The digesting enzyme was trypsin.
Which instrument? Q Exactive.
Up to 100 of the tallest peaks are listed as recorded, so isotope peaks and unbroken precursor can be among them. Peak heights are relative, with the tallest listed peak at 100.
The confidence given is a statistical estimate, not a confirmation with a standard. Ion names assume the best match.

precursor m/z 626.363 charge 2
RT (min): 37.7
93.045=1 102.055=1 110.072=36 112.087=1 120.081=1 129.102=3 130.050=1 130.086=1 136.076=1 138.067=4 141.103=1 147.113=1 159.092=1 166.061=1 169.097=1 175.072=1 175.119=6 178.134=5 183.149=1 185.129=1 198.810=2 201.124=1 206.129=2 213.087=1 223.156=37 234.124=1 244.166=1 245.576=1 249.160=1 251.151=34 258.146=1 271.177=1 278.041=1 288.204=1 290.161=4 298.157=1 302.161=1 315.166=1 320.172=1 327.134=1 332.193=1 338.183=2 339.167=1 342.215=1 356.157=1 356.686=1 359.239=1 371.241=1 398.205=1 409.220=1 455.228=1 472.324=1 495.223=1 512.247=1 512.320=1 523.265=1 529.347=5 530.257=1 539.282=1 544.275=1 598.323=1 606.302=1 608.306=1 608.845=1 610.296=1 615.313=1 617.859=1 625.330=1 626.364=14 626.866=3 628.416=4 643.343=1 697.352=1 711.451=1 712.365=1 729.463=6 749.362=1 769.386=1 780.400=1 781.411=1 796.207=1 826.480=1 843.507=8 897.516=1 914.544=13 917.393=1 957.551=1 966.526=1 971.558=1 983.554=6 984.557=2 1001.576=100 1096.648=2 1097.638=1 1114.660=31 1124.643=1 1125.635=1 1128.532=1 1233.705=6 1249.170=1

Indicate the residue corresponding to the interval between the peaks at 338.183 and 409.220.
The step is 71.037; alanine (A) has residue mass 71.037 and matches it.

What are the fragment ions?
175.12: y1 +R | 288.20: y2 +L | 359.24: y3 +A | 472.32: y4 +I | 529.35: y5 +G | 628.42: y6 +V | 729.46: y7 +T | 843.51: y8 +N | 914.54: y9 +A | 1001.58: y10 +S | 1114.66: y11 +L | 251.15: b2 +HL | 338.18: b3 +S | 409.22: b4 +A | 523.27: b5 +N | 780.40: b8 +TVG | 271.18: y2-NH3 | 342.22: y3-NH3 | 512.32: y5-NH3 | 711.45: y7-H2O | 826.48: y8-NH3 | 897.52: y9-NH3 | 1096.65: y11-H2O | 1097.64: y11-NH3 | 320.17: b3-H2O | 606.30: b6-H2O | 223.16: a2 | 626.36: precursor++ | 185.13: int. IA | 201.12: int. LS | 258.15: int. TVG | 315.17: int. NTV | 110.07: imm H | 112.09: imm R-NH3 | 626.87: precursor++ M+1 | 781.41: b8 M+1

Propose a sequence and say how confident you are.
HLSANTVGIALR (very high)

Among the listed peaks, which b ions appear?
b2, b3, b4, b5 and b8.

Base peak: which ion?
That peak, m/z 1001.576, is y10: the last 10 residues (SANTVGIALR), charge 1+.

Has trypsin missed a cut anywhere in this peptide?
Missed cleavages: none.

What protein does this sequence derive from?
P83100 family protein (TPHV1_40016, A0A0B7GVL0, Treponema phagedenis), residues 158 to 169 (other genes whose proteins hold it: 1).